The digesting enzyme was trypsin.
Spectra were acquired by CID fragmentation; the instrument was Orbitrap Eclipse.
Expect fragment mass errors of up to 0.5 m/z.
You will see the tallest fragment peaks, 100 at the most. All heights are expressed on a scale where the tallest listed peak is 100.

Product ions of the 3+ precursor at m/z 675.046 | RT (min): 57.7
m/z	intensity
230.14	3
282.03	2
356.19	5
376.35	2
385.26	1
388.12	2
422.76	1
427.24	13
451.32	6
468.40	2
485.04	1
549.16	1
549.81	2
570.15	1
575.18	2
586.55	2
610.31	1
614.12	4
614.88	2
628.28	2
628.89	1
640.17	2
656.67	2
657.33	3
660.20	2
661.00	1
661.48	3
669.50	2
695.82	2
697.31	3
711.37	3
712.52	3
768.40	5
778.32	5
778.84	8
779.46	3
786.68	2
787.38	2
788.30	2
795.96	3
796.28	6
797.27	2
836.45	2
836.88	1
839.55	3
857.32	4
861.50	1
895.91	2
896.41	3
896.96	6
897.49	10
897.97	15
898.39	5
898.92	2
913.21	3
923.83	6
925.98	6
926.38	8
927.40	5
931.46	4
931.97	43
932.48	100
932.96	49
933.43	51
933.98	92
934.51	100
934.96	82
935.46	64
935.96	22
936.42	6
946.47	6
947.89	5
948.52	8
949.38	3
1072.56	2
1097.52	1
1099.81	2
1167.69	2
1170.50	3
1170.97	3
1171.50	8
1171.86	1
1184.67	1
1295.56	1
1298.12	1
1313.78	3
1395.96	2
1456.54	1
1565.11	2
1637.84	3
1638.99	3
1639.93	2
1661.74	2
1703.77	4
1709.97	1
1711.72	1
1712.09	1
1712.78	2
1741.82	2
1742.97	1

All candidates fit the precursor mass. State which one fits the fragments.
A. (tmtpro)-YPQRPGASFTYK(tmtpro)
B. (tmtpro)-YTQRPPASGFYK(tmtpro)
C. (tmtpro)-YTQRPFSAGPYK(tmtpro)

The answer is C.

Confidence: 99%
Explained peaks:
y1 451.32
y3 711.37
y3²⁺ 356.19
y4 768.40
y5 839.55
y6 926.38
y8 1170.50
y11²⁺ 778.84
b1 468.40
b3 697.31
b4²⁺ 427.24
b7 1184.67
b8²⁺ 628.28
b4-NH3 836.45
b5-H2O 932.48
y6 M+1 927.40